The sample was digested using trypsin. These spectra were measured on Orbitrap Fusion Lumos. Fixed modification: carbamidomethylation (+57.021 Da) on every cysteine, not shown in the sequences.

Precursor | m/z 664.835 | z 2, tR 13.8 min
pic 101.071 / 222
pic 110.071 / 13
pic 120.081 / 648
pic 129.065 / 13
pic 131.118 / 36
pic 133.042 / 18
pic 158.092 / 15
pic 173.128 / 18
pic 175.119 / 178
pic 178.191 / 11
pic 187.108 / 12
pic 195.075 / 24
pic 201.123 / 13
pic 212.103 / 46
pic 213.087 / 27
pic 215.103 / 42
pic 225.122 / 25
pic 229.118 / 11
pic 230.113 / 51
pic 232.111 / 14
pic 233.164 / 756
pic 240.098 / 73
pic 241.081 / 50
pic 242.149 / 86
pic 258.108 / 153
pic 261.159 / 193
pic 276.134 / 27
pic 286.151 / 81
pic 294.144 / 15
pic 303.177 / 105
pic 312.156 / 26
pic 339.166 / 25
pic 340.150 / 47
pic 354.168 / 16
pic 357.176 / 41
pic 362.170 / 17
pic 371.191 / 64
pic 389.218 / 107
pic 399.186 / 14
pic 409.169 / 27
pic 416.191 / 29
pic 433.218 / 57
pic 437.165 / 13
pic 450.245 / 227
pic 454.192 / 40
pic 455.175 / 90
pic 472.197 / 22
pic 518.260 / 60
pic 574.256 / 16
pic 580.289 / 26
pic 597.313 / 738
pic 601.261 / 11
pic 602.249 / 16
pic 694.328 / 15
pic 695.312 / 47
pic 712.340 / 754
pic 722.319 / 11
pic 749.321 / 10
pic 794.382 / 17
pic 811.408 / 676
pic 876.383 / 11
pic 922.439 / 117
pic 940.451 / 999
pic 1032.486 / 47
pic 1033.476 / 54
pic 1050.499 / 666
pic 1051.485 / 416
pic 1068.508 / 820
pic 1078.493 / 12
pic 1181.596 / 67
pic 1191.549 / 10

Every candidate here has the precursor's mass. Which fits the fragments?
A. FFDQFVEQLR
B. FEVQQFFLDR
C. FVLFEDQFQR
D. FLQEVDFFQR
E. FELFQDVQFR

Answer D: FLQEVDFFQR. Matched b and y fragment ions: 2 for A, 2 for B, 4 for C, 12 for D and 3 for E.

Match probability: 0.99
Identified fragments: 175.119 is y1; 303.177 is y2; 450.245 is y3; 597.313 is y4; 712.340 is y5; 811.408 is y6; 940.451 is y7; 1068.508 is y8; 1181.596 is y9; 261.159 is b2; 389.218 is b3; 518.260 is b4; 158.092 is y1-NH3; 286.151 is y2-NH3; 433.218 is y3-NH3; 580.289 is y4-NH3; 694.328 is y5-H2O; 695.312 is y5-NH3; 794.382 is y6-NH3; 922.439 is y7-H2O; 1050.499 is y8-H2O; 1051.485 is y8-NH3; 233.164 is a2; 187.108 is internal VD-CO; 201.123 is internal EV-CO; 215.103 is internal VD; 229.118 is internal EV; 230.113 is internal QE-CO; 240.098 is internal QE-H2O; 242.149 is internal LQ; 258.108 is internal QE; 276.134 is internal FQ; 339.166 is internal QEV-H2O; 357.176 is internal QEV; 362.170 is internal VDF; 371.191 is internal LQE; 101.071 is immonium Q; 120.081 is immonium F